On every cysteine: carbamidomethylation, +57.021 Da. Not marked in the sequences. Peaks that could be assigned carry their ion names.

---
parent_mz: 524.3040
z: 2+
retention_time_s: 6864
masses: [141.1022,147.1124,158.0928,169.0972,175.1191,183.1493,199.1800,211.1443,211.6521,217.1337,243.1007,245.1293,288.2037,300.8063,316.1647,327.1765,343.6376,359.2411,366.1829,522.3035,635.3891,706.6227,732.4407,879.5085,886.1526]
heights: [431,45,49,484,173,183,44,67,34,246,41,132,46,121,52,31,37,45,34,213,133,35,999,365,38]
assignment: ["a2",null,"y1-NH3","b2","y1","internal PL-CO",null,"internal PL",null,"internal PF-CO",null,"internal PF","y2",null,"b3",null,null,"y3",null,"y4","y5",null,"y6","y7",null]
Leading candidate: APFPLYALR [99%]
Modifications: none; Formula: C52H78N12O11; Backbone bonds with an ion: 7 of 8; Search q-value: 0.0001; Measured neutral mass: 1046.593 Da

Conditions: The sample under study is from Rattus norvegicus. Experimental condition: strain: Sprague-Dawley; material: liver; treatment: disulfiram; dose: 100 mg/kg body weight; medium: standard diet; time: 12 weeks. For digestion, trypsin was used. How were the spectra acquired? On Q Exactive, using HCD.